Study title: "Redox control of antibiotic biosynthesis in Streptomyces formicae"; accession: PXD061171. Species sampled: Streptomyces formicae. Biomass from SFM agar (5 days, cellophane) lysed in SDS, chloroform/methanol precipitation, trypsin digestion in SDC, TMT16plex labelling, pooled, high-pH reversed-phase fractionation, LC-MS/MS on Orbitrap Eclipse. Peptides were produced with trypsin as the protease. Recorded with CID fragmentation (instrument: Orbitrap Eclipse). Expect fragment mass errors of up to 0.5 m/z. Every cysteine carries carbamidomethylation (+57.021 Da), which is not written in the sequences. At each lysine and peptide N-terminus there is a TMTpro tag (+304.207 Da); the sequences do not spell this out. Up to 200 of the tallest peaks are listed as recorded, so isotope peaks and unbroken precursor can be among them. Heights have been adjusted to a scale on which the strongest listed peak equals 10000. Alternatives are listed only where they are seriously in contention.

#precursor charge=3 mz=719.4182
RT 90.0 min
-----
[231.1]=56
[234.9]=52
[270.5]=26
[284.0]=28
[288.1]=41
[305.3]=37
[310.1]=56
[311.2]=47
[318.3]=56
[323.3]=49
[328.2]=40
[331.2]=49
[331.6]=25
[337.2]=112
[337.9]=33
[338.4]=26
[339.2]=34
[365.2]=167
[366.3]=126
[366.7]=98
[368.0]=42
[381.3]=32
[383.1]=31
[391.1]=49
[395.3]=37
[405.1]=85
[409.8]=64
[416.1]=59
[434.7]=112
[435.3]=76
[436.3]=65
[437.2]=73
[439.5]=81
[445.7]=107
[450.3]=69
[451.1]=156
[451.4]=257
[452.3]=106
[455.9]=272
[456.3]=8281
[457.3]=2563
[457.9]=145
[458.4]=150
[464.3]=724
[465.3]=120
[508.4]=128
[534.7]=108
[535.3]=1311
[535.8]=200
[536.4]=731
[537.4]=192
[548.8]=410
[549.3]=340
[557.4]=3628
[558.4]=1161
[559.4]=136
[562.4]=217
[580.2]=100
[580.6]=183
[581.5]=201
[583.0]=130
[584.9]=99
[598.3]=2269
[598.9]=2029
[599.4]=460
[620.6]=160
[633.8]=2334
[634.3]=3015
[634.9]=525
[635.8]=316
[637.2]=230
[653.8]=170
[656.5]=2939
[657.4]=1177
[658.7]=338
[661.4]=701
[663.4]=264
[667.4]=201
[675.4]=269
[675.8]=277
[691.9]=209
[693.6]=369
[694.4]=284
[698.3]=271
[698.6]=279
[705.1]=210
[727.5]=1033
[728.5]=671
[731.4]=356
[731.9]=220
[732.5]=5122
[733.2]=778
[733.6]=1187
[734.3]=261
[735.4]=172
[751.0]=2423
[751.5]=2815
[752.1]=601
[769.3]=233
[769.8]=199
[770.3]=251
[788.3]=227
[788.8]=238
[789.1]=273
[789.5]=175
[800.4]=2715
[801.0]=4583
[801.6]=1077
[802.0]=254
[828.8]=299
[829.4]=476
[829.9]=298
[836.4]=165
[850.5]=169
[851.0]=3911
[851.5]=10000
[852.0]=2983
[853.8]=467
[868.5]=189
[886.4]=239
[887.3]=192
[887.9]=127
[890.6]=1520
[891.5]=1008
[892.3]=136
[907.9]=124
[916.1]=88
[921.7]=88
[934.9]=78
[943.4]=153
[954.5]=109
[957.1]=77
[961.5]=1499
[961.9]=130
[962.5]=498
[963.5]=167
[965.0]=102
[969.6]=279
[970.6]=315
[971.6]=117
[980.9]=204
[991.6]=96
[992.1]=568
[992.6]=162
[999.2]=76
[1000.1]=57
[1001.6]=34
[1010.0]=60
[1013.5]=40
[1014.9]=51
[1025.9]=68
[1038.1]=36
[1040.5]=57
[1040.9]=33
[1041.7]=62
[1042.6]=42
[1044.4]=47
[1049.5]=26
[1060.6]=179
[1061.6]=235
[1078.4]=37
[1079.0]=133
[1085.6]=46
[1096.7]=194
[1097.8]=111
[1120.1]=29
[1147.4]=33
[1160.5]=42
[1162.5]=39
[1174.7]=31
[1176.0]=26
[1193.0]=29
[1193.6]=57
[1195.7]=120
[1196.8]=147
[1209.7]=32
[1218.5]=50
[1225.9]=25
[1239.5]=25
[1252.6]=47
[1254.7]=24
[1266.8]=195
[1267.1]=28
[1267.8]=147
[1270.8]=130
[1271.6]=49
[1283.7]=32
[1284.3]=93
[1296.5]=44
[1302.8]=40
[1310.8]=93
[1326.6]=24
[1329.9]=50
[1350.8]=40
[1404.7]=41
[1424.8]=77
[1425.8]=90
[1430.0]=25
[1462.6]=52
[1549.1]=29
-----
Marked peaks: y4 456.3, y5 +T 557.4, y6 +V 656.5, y7 +A 727.5, y8 +Y 890.6, y9 +A 961.5, b3 +AGE 562.4, b4 +V 661.4, b5 +A 732.5, b6 +P 829.4, b7 +G 886.4, b9^2+ +PL 548.8, b10^2+ +V 598.3, b11^2+ +A 634.3, b13^2+ +YA 751.0, b14^2+ +V 800.4, b15^2+ +T 851.5, y4 isotope 457.3, y5 isotope 558.4, y6 isotope 657.4, y8 isotope 891.5
Peptide: AGEVAPGPLVAYAVTPALR - almost certain
Calculated mass: 2155.2326 Da
Error: +0.1 ppm
Bond coverage: 12 of 18
Taxon: Streptomyces formicae
Measured neutral mass: 2155.233 Da